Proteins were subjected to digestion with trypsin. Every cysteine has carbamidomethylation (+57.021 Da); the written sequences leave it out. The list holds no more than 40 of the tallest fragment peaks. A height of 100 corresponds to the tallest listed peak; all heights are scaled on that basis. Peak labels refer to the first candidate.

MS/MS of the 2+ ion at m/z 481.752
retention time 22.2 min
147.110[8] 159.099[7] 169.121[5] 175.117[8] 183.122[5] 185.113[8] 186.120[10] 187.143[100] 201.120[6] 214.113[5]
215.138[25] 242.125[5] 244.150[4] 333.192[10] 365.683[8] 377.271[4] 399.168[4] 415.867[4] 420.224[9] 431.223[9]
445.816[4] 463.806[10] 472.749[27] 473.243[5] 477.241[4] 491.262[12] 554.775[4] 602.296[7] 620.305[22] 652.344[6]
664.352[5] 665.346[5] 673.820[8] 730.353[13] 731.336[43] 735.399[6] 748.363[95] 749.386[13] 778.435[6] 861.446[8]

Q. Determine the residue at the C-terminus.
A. Lysine, symbol K.

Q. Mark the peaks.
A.
147.110: y1
333.192: y2
420.224: y3
491.262: y4
620.305: y5
748.363: y6
861.446: y7
431.223: y7++
215.138: b2
602.296: y5-H2O
730.353: y6-H2O
731.336: y6-NH3
365.683: y6-H2O++
187.143: a2
472.749: p-H2O++
473.243: p-NH3++

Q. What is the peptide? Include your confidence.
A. TLQEASWK (secure, 99%)

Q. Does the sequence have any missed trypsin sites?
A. Missed sites: 0.

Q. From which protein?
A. Heat shock protein (TGME49_251780, A0A125YYP6), residues 690 to 697.

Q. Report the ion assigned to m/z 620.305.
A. That peak, m/z 620.305, is y5: the last 5 residues (EASWK), charge 1+.